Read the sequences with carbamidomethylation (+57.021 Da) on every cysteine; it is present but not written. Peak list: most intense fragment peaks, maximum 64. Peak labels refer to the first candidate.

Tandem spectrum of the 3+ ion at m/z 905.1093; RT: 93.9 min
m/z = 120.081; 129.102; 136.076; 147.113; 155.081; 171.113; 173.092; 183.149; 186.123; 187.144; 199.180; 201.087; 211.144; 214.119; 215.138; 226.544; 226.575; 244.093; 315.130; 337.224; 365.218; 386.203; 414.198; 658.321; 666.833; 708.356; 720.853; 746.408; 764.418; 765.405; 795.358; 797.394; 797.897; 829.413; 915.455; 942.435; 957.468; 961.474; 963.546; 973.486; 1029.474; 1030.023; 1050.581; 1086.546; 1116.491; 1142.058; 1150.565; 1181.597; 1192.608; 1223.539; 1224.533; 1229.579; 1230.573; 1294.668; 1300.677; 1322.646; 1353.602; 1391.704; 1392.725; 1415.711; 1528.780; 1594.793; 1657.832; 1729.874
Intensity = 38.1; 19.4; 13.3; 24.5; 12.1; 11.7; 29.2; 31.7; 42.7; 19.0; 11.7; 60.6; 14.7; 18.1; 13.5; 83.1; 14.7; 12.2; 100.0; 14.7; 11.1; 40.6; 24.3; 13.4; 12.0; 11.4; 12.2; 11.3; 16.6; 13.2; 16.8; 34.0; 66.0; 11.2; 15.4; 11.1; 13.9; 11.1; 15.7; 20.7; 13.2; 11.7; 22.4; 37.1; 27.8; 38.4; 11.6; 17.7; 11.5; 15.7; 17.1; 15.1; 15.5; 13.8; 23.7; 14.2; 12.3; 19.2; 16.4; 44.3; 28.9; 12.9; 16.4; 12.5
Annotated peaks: 120.081 -> imm(F); 129.102 -> y1-H2O; 136.076 -> imm(Y); 147.113 -> y1; 171.113 -> int GL; 173.092 -> a2; 186.123 -> int NV-CO; 201.087 -> b2; 214.119 -> int NV; 244.093 -> int EN; 315.130 -> b3; 386.203 -> a4; 414.198 -> b4; 708.356 -> y12 2+; 746.408 -> y6-H2O; 764.418 -> y6; 829.413 -> y14 2+; 915.455 -> y16 2+; 963.546 -> y8; 1050.581 -> y9; 1086.546 -> y20 2+; 1142.058 -> y21-NH3 2+; 1150.565 -> y21 2+; 1300.677 -> y11; 1415.711 -> y12; 1528.780 -> y13; 1657.832 -> y14
Putative IDs: {"AENVQGGLDTAEIDSYSAKVEEFLK": 0.99}
Molecular formula: C118H185N29O44
Error: -2.6 ppm
Observed mass: 2712.306 Da
Peptide ends: one end was not made by the enzyme

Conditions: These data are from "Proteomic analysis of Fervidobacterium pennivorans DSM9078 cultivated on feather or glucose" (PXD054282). Origin (species): Fervidobacterium pennivorans DSM 9078. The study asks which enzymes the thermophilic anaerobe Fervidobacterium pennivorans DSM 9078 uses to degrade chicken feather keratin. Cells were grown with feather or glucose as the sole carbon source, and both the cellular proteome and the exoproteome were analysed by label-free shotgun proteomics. enzyme=trypsin. Run on Orbitrap Exploris 480.